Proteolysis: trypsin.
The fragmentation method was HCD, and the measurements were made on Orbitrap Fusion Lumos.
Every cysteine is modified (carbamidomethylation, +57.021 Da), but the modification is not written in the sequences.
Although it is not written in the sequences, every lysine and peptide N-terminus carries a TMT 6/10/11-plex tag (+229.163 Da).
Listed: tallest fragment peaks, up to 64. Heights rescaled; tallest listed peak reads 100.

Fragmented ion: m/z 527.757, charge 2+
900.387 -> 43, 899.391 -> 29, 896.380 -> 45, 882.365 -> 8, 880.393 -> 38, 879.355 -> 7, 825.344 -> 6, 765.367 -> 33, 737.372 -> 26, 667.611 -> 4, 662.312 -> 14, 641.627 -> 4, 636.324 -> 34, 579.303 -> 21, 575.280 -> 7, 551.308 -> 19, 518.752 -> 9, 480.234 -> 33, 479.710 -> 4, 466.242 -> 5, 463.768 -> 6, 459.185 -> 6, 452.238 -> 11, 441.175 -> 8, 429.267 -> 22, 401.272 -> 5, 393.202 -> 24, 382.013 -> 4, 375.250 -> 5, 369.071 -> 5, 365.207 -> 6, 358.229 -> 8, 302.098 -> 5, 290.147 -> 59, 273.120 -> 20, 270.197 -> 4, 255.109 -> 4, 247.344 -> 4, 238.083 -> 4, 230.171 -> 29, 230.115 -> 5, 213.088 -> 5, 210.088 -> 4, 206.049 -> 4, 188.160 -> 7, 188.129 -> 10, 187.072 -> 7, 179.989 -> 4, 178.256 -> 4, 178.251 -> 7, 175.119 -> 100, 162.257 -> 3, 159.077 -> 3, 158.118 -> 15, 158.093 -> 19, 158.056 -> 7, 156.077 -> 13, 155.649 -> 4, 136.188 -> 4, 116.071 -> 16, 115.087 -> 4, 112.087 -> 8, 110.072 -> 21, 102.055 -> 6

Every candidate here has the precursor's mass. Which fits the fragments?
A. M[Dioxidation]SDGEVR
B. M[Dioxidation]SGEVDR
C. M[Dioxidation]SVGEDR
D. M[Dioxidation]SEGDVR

Best fit: C
The b and y ion matches total 6 for A, 8 for B, 10 for C and 6 for D.

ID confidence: 0.90
What each peak is:
* 102.055 = E immonium
* 112.087 = R-17 immonium
* 158.093 = y1-17
* 159.077 = int(GE-28)
* 175.119 = y1
* 187.072 = int(GE)
* 230.171 = tag ion
* 273.120 = y2-17
* 290.147 = y2
* 302.098 = int(GED)
* 365.207 = a1
* 393.202 = b1
* 452.238 = a2
* 459.185 = y4-17
* 480.234 = b2
* 518.752 = precursor-18^2+
* 551.308 = a3
* 575.280 = y5
* 579.303 = b3
* 636.324 = b4
* 662.312 = y6
* 737.372 = a5
* 765.367 = b5
* 880.393 = b6